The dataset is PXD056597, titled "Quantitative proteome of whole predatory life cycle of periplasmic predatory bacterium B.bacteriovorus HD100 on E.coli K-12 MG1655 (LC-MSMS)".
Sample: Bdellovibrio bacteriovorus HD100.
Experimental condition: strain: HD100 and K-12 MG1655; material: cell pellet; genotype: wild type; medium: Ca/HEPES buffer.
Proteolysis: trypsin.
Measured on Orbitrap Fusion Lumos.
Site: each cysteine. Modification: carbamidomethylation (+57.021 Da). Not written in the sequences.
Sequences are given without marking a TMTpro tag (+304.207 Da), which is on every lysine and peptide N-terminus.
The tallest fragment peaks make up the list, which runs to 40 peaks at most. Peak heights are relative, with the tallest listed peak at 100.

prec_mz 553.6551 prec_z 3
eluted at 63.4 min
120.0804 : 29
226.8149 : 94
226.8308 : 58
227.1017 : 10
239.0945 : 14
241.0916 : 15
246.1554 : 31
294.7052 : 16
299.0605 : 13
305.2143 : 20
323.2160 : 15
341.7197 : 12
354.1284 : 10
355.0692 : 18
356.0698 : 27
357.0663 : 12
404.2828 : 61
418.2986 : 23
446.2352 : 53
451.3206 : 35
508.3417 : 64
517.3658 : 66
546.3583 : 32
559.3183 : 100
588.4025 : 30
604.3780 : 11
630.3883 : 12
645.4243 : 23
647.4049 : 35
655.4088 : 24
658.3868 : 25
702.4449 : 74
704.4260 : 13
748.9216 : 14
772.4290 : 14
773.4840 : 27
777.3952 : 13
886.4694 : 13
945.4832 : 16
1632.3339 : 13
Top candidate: VIAGGANNVLAEAR 0.99
Mods: only the fixed ones
Elemental formula: C65[13C]7H124N20[15N]2O22
Theoretical neutral mass: 1657.9436 Da
Precursor mass error: -0.1 ppm
Explained intensity: 45%
Cleavages seen: 11 of 13
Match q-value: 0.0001
Source protein: Leucine dehydrogenase (Bd2028, Q6MLI1)
Location: 261-274
Organism: Bdellovibrio bacteriovorus
Interpreted peaks: 246.1554 is y2, 446.2352 is y4, 559.3183 is y5, 658.3868 is y6, 772.4290 is y7, 886.4694 is y8, 404.2828 is b1, 517.3658 is b2, 588.4025 is b3, 645.4243 is b4, 702.4449 is b5, 773.4840 is b6, 305.2143 is intact tag